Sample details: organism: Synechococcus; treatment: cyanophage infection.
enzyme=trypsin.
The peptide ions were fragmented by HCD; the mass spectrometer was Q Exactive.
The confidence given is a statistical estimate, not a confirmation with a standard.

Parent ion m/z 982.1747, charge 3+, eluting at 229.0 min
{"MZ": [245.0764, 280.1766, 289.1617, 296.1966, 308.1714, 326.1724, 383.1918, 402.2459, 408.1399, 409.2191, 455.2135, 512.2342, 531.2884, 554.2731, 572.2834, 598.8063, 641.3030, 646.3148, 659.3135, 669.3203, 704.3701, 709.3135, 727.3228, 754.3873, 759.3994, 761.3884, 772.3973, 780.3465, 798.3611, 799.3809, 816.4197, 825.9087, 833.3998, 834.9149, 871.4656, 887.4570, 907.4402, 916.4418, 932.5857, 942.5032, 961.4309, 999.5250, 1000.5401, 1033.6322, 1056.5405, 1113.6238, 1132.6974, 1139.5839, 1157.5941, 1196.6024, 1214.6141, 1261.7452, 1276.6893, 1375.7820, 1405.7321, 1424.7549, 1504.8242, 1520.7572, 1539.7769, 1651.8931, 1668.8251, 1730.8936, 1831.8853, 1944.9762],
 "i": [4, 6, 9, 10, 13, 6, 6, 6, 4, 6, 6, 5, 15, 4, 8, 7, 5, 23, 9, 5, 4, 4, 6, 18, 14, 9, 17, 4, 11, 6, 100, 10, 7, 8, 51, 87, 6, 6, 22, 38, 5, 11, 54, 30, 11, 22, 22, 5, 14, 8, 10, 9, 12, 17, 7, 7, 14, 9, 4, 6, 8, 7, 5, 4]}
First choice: [Carbamidomethyl]-HITYSLVAGGTGPLDEYLIAGLDEINR
Confidence: low
Could also be: H[Carbamidomethyl]ITYSLVAGGTGPLDEYLIAGLDEINR [very low]
Same sequence; the site is what is uncertain.
Observed mass: 2943.502 Da
Peaks accounted for for the leading candidate:
* 245.0764 = int. DE
* 280.1766 = a2
* 289.1617 = y2
* 308.1714 = b2
* 326.1724 = int. PLD
* 383.1918 = int. GPLD
* 402.2459 = y3
* 408.1399 = int. DEY
* 409.2191 = b3
* 455.2135 = int. PLDE
* 531.2884 = y4
* 554.2731 = b4-H2O
* 572.2834 = b4
* 598.8063 = b12-H2O^2
* 641.3030 = b5-H2O
* 646.3148 = y5
* 659.3135 = b5
* 754.3873 = b6-H2O
* 759.3994 = y6
* 761.3884 = b15-H2O^2
* 772.3973 = b6
* 816.4197 = y7
* 825.9087 = b16-H2O^2
* 834.9149 = b16^2
* 871.4656 = b7
* 887.4570 = y8
* 907.4402 = b17-H2O^2
* 916.4418 = b17^2
* 942.5032 = b8
* 999.5250 = b9
* 1000.5401 = y9
* 1056.5405 = b10
* 1113.6238 = y10
* 1139.5839 = b11-H2O
* 1157.5941 = b11
* 1196.6024 = b12-H2O
* 1214.6141 = b12
* 1276.6893 = y11
* 1405.7321 = y12
* 1424.7549 = b14
* 1520.7572 = y13
* 1539.7769 = b15
* 1668.8251 = b16
* 1730.8936 = y15
* 1831.8853 = b17
* 1944.9762 = b18